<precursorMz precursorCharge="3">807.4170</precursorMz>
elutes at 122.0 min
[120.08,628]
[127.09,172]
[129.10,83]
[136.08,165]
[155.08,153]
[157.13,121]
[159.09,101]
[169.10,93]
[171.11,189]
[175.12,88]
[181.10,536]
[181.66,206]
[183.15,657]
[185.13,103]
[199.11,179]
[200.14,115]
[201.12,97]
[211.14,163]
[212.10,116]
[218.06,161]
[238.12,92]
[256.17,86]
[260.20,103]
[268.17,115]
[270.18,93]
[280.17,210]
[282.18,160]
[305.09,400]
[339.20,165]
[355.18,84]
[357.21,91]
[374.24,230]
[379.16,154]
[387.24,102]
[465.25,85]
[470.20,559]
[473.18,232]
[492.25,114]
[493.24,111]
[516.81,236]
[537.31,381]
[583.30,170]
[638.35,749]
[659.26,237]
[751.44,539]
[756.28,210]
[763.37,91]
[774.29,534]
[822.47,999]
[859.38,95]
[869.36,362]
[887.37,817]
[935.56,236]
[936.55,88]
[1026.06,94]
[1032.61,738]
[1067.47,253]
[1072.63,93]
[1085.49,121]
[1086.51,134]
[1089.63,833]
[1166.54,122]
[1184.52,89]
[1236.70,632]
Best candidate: C(+57.02)GSPAWDLPTVFGPIAITYNIK - very strong
Elemental formula: C113H170N26O31S | Precursor error: +1.9 ppm | Backbone bonds with an ion: 16 of 21 | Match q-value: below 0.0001 | From protein: Phosphate-binding protein PstS 2 (pstS2, P9WGT9) | Protein positions: 119-140 | Measured neutral mass: 2419.229 Da
Peak identities: [(120.08, "immonium F"), (127.09, "internal GP-CO"), (129.10, "y1-H2O"), (136.08, "immonium Y"), (155.08, "internal GP"), (157.13, "internal IA-CO"), (159.09, "immonium W"), (169.10, "internal PA"), (171.11, "internal PT-CO"), (181.10, "internal PT-H2O"), (183.15, "internal LP-CO"), (185.13, "internal IA"), (199.11, "internal PT"), (201.12, "internal TV"), (211.14, "internal LP"), (218.06, "b2"), (260.20, "y2"), (268.17, "internal GPI"), (282.18, "internal PIA"), (305.09, "b3"), (339.20, "internal GPIA"), (355.18, "internal PAW"), (357.21, "y3-NH3"), (374.24, "y3"), (379.16, "internal TYN"), (470.20, "internal PAWD"), (473.18, "b5"), (492.25, "internal ITYN"), (516.81, "y9²⁺"), (537.31, "y4"), (638.35, "y5"), (659.26, "b6"), (751.44, "y6"), (756.28, "b7-H2O"), (774.29, "b7"), (822.47, "y7"), (859.38, "a8"), (869.36, "b8-H2O"), (887.37, "b8"), (935.56, "y8"), (1032.61, "y9"), (1067.47, "b10-H2O"), (1089.63, "y10"), (1166.54, "b11-H2O"), (1236.70, "y11")]

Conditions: Source organism: Mycobacterium tuberculosis H37Rv. Digestion enzyme: trypsin. Instrument for these spectra: Orbitrap Eclipse.